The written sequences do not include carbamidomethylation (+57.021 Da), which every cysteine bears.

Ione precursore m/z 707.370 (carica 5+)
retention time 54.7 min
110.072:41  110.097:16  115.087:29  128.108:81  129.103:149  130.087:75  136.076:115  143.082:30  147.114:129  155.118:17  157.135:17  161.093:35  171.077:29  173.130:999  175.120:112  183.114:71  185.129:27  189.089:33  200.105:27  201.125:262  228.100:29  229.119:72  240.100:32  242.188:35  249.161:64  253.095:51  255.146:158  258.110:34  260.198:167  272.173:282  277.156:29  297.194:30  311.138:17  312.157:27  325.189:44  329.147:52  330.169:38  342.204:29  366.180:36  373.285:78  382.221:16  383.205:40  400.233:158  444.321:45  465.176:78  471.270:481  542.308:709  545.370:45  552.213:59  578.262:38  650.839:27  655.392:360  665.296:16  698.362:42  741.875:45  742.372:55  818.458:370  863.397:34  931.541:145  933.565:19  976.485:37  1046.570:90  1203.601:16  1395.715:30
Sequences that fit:
  [+42.0106]-PLTCLAHTRTVTTLAVCISPDHDIYLAAQPR (probable)
Mods: acetylation on the N-terminus
Share of listed intensity explained: 78%
Bonds covered: 12 of 30
Protein match: Kelch repeat and BTB domain-containing protein 6 (KBTBD6, Q86V97)
Location: 372-402
Neutral mass: 3531.814 Da
Order taken from the database: P1-A6, H7-I18, P20-H22
Fragment matches: {"immonium H": 110.072, "int. AA-CO": 115.087, "immonium Y": 136.076, "int. AA": 143.082, "int. LA-CO": 157.135, "int. TV-CO": 173.130, "y1": 175.120, "int. TV-H2O": 183.114, "int. LA": 185.129, "int. AQ": 200.105, "int. TV": 201.125, "int. DI": 229.119, "int. IY-CO": 249.161, "int. DH": 253.095, "y2-NH3": 255.146, "y2": 272.173, "int. IY": 277.156, "int. HDI": 366.180, "y3-H2O": 382.221, "y3-NH3": 383.205, "y3": 400.233, "int. PDHD": 465.176, "y4": 471.270, "y5": 542.308, "int. PDHDI": 578.262, "y6": 655.392, "b6": 698.362, "y13²⁺": 741.875, "y13²⁺ M+1": 742.372, "y7": 818.458, "y8": 931.541, "y9": 1046.570, "y12": 1395.715}

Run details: Material from Homo sapiens was analysed. Ions fragmented via HCD.